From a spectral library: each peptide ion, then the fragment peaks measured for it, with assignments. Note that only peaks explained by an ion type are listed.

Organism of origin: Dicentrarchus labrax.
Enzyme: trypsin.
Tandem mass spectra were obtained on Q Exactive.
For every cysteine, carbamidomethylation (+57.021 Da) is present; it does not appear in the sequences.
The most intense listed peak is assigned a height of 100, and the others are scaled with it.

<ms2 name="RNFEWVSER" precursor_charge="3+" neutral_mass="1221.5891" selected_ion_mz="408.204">
<mass>102.06 112.09 120.08 157.11 158.09 159.09 175.12 189.09 217.08 254.12 271.15 304.16 374.17 390.22 391.19 418.22 472.25 490.26 519.27 530.24 547.26 676.34 705.35 733.34</mass>
<int>29 9 32 4 10 82 64 9 9 4 20 9 7 29 100 29 4 58 28 5 87 21 14 25</int>
<assignment>"imm E" "imm R-NH3" "imm F" "y1-H2O" "y1-NH3" "imm W" "y1" "internal SE-CO" "internal SE" "b2-NH3" "b2" "y2" "y3-NH3" "a3" "y3" "b3" "y4-H2O" "y4" "a4" "b4-NH3" "b4" "y5" "a5" "b5"</assignment>
</ms2>
Estimated probability: 99%

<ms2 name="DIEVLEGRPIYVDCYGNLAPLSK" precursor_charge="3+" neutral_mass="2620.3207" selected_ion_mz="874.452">
<mass>183.15 201.12 211.11 211.14 216.13 228.13 229.12 234.14 298.18 342.20 347.23 358.16 426.27 444.28 457.23 515.32 742.45 799.47 912.48 962.00 962.52 1026.51 1083.05 1237.59 1285.68 1499.76 1500.77</mass>
<int>24 89 5 12 9 6 52 39 10 5 6 56 7 100 19 27 9 24 9 8 10 5 13 10 11 6 7</int>
<assignment>"internal PI-CO" "a2" "b2-H2O" "internal PI" "y2-H2O" "internal NL" "b2" "y2" "internal PLS" "internal IEV" "y3" "b3" "y4-H2O" "y4" "b4" "y5" "y7" "y8" "b8" "y17^2" "y9" "y18^2" "y19^2" "y11" "b11" "b13" "b13+i"</assignment>
</ms2>
Estimated probability: 99%

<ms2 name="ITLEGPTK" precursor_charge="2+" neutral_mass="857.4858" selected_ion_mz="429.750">
<mass>70.07 74.06 84.05 84.08 86.10 102.06 129.10 130.09 147.11 187.14 197.13 215.14 345.21 402.24 513.27 531.28 644.36 745.41</mass>
<int>9 4 5 10 100 3 9 5 5 22 5 9 5 12 3 7 10 9</int>
<assignment>"imm P" "imm T" "imm E-H2O" "imm K-NH3" "imm L/I" "imm E" "y1-H2O" "y1-NH3" "y1" "a2" "b2-H2O" "b2" "y3" "y4" "y5-H2O" "y5" "y6" "y7"</assignment>
</ms2>
Estimated probability: 99%

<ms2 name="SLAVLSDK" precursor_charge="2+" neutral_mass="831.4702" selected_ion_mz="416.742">
<mass>60.05 72.08 84.08 86.10 88.04 129.10 130.09 143.12 147.11 157.13 171.11 173.13 185.13 185.16 201.12 213.16 244.13 244.17 262.14 272.16 284.20 298.14 316.15 331.16 349.17 371.23 444.24 462.26 561.32 632.36</mass>
<int>4 16 7 100 1 12 5 7 13 2 7 99 2 9 30 4 1 10 9 8 3 1 2 2 18 1 2 15 6 20</int>
<assignment>"a1" "imm V" "imm K-NH3" "imm L/I" "imm D" "y1-H2O" "y1-NH3" "internal AV-CO" "y1" "internal LA-CO" "internal AV" "a2" "internal LA" "internal VL-CO" "b2" "internal VL" "y2-H2O" "a3" "y2" "b3" "internal LAV" "internal LSD-H2O" "internal LSD" "y3-H2O" "y3" "b4" "y4-H2O" "y4" "y5" "y6"</assignment>
</ms2>
Estimated probability: 99%